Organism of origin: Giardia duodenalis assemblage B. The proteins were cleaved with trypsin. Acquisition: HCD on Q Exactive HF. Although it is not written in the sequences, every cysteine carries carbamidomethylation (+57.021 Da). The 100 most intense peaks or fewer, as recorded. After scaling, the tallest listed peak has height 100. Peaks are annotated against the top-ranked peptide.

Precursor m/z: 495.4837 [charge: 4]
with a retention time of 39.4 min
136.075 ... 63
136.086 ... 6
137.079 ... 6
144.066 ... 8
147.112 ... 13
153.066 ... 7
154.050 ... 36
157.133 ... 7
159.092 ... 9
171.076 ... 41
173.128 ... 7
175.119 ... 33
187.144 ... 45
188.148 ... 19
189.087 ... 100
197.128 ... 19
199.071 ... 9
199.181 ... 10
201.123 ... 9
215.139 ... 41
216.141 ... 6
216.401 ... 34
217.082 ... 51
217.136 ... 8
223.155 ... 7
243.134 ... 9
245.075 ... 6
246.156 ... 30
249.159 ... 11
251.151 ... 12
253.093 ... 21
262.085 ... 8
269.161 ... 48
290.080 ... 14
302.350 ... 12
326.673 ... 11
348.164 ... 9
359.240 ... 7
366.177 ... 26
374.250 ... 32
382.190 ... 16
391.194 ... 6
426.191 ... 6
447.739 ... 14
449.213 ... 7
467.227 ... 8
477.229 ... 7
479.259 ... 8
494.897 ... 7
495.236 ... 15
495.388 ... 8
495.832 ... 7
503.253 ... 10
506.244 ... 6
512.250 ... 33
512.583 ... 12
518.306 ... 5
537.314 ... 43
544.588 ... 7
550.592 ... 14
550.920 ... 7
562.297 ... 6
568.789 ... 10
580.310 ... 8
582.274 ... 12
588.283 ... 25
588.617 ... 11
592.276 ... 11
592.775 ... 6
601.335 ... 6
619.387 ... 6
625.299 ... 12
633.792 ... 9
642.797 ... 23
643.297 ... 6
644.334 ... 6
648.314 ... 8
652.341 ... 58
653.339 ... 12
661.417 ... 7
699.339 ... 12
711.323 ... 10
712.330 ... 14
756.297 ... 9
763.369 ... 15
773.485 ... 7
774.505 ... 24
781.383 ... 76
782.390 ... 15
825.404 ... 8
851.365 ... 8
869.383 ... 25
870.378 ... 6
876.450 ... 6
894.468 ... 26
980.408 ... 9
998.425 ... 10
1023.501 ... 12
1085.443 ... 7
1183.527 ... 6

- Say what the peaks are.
  y1 +R 175.12, y2 +A 246.16, y3 +K 374.25, y4 +Y 537.31, y4++ 269.16, y5 +D 652.34, y5++ 326.67, y6 +E 781.38, y6++ 391.19, y7 +L 894.47, y7++ 447.74, y8 +E 1023.50, y9++ +C 592.28, y10++ +T 642.80, y11++ +L 699.34, y13+++ +DH 550.59, y14+++ +L 588.28, b2 +SE 217.08, y6-H2O 763.37, y6-H2O++ 382.19, y7-H2O 876.45, y8-H2O++ 503.25, y10-H2O++ 633.79, b2-H2O 199.07, a2 189.09, int LT-CO 187.14, int LT-H2O 197.13, int LT 215.14, int HL-CO 223.16, int EL 243.13, int ED 245.08, int HL 251.15, int DH 253.09, int TC 262.09, int CE 290.08, int LDH 366.18, int DHLT 467.23, int LDHL 479.26, imm Y 136.08, imm Y isotope 137.08, int LT isotope 216.14, y14+++ isotope 588.62, y9++ isotope 592.78, y10++ isotope 643.30, y5 isotope 653.34, y6 isotope 782.39

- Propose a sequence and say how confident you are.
  SELDHLTCELEDYKAR, probability 0.99

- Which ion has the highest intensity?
  m/z 189.087 is assigned as a2, that is, the first 2 residues (SE), charge 1+, minus CO.

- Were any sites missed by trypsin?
  1 altogether: after K14.